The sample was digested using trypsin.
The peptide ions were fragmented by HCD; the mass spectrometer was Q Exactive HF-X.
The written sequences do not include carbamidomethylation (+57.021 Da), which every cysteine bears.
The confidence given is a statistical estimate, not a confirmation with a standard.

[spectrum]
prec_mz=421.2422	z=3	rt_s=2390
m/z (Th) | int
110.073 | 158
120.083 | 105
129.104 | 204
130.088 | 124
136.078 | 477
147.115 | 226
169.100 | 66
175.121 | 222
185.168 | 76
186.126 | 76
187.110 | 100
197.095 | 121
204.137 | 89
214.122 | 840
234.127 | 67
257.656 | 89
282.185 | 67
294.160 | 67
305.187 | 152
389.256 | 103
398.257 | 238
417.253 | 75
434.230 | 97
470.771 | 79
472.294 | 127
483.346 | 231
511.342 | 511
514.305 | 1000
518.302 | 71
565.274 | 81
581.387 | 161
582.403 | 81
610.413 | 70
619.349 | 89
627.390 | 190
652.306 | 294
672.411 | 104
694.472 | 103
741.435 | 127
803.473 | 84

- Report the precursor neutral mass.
  The m/z less the proton mass (1.00728), all multiplied by 3, is 1260.705 Da.

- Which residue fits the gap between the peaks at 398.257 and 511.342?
  The residue matching the gap of 113.085 is leucine or isoleucine (L/I), residue mass 113.084.

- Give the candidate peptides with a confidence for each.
  RIGALVSMETGK (99%)

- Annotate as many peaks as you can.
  [(129.10, "y1-18"), (130.09, "y1-17"), (147.12, "y1"), (186.13, "y2-18"), (187.11, "y2-17"), (204.14, "y2"), (305.19, "y3"), (398.26, "b4"), (434.23, "y4"), (483.35, "a5"), (511.34, "b5"), (565.27, "y5"), (610.41, "b6"), (652.31, "y6")]
Probable second peptide in the scan: YGVHALTETIR/3 at m/z 420.57, with y1 175.12, y3 389.26, y4 518.30, y5 619.35, y7 803.47